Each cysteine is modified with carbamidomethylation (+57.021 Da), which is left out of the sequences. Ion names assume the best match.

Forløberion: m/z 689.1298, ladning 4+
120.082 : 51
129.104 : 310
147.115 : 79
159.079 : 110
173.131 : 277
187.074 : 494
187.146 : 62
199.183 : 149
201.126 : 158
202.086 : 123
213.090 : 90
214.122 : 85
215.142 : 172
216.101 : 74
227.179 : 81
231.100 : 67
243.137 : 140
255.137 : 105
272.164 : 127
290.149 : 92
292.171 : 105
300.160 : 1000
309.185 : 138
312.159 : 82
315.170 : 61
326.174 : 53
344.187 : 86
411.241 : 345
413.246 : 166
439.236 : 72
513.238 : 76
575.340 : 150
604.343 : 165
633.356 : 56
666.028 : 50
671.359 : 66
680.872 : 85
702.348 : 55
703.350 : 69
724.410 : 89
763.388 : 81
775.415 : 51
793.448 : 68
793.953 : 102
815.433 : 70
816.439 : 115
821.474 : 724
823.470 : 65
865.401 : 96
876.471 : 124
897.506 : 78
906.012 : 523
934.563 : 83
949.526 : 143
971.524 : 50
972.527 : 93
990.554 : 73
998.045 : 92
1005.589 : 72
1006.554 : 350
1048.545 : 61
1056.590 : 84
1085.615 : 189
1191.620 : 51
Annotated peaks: 147.12 (y1) | 724.41 (y7) | 821.47 (y8) | 411.24 (y8^2) | 934.56 (y9) | 1005.59 (y10) | 793.45 (y16^2) | 906.01 (y18^2) | 604.34 (y18^3) | 949.53 (y19^2) | 633.36 (y19^3) | 1006.55 (y20^2) | 187.07 (b2) | 300.16 (b3) | 413.25 (b4) | 129.10 (y1-18) | 201.13 (y2-17) | 897.51 (y18-17^2) | 998.05 (y20-17^2) | 159.08 (a2) | 272.16 (a3) | 187.15 (int. TL-28) | 199.18 (int. LI-28) | 202.09 (int. NS) | 213.09 (int. ET-18) | 214.12 (int. VN) | 215.14 (int. TL) | 227.18 (int. LI) | 231.10 (int. ET) | 243.14 (int. IE) | 315.17 (int. TVN) | 326.17 (int. IET-18) | 344.19 (int. IET) | 793.95 (y16^2 13C)
Assignment: DALIETVNSPQGTAHTLAIPGHQIAAK - high
Modifications: none; Monoisotopic mass: 2752.4508 Da; Precursor error: +14.3 ppm; Explained intensity: 70%; Bond coverage: 12 of 26; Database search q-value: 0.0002

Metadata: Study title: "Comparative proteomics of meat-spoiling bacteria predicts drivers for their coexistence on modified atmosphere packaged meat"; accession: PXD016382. Conditions of this sample: material: bacterial cells; medium: meat simulation medium; time: exponential growth phase. The protein sample was treated with trypsin for digestion. Fragmentation by HCD; spectra measured on Q Exactive HF-X.